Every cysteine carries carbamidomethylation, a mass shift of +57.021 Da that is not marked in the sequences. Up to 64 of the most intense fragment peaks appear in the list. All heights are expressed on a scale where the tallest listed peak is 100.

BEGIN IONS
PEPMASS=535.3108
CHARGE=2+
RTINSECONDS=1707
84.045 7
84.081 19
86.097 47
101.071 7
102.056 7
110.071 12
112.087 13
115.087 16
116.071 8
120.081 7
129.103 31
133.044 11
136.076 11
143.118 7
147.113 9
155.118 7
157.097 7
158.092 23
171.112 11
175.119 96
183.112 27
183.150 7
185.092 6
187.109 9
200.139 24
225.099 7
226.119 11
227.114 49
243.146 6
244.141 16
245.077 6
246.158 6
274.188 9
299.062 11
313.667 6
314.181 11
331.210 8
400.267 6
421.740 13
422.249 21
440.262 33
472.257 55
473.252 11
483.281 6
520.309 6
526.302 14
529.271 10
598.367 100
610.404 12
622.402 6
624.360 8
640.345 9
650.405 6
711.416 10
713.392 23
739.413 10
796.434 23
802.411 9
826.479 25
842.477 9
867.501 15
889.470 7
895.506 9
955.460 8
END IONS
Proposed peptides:
  SRLDGPIGVR, almost certain
Mods: none; Calculated monoisotopic mass: 1068.6040 Da; Explained intensity: 60%; Backbone bonds with an ion: 8 of 9; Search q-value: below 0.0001; Protein: Phenylalanine--tRNA ligase beta subunit (pheT, A0ABY6I5A8); Location: 279-288; Taxon: Streptomyces peucetius; Measured neutral mass: 1068.607 Da
Fragment assignments: 598.367: y6 | 175.119: y1 | 472.257: b4 | 227.114: b2-NH3 | 86.097: immonium L/I | 129.103: int. GV-CO | 826.479: y8 | 796.434: b8 | 158.092: y1-NH3 | 713.392: y7 | 244.141: b2 | 526.302: precursor-H2O(2+) | 112.087: immonium R-NH3 | 314.181: y3-NH3 | 171.112: int. IG | 711.416: a7 | 739.413: b7 | 529.271: b5 | 274.188: y2 | 895.506: b9 | 331.210: y3 | 143.118: int. IG-CO | 157.097: int. GV | 313.667: b6(2+) | 483.281: y9-NH3(2+)

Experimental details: Sample origin: Streptomyces peucetius subsp. caesius. The digestion used trypsin. The peptide ions were fragmented by HCD; the mass spectrometer was Q Exactive HF.